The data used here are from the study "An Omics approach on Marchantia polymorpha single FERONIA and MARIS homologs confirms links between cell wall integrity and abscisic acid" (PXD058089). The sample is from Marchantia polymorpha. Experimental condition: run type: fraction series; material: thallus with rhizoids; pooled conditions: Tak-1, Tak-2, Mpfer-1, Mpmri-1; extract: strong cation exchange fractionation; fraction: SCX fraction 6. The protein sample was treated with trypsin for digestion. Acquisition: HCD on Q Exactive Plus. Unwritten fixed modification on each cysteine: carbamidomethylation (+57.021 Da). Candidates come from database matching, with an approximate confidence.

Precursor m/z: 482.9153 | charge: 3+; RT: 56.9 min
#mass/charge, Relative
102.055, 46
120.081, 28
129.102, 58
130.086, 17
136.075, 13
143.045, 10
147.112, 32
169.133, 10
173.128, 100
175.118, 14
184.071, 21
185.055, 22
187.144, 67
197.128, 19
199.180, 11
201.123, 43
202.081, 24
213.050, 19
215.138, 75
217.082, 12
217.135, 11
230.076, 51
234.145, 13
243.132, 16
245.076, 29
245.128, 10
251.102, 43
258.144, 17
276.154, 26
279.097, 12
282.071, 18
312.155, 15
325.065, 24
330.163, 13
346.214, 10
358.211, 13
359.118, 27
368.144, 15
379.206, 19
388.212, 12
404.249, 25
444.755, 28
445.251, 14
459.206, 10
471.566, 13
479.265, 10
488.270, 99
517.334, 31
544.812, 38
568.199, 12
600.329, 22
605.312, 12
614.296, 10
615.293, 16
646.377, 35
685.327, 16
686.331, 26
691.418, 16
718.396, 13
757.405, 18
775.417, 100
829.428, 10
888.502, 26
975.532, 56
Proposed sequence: NDEISIEELKEK [confident]
Share of listed intensity explained: 68%; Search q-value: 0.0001; Protein match: anthranilate synthase (AXG93_1550s1130, A0A176WQ25); Residues whose order the peaks leave open: N1-D2
Labelled peaks:
y_1: 147.112
y_2: 276.154
y_3: 404.249
y_4: 517.334
y_5: 646.377
y_6: 775.417
y_6++: 388.212
y_7: 888.502
y_7++: 444.755
y_8: 975.532
y_8++: 488.270
y_9++: 544.812
b_2: 230.076
b_3: 359.118
y_1-H2O: 129.102
y_1-NH3: 130.086
y_2-H2O: 258.144
y_6-H2O: 757.405
y_6-H2O++: 379.206
y_8-H2O++: 479.265
y_10-H2O++: 600.329
b_2-NH3: 213.050
a_2: 202.081
int(IS-CO): 173.128
int(IS): 201.123
int(EI-CO): 215.138
int(DE-CO): 217.082
int(EI): 243.132
int(DE): 245.076
int(EIS-H2O): 312.155
int(EIS): 330.163
int(SIEE): 459.206
Imm-E: 102.055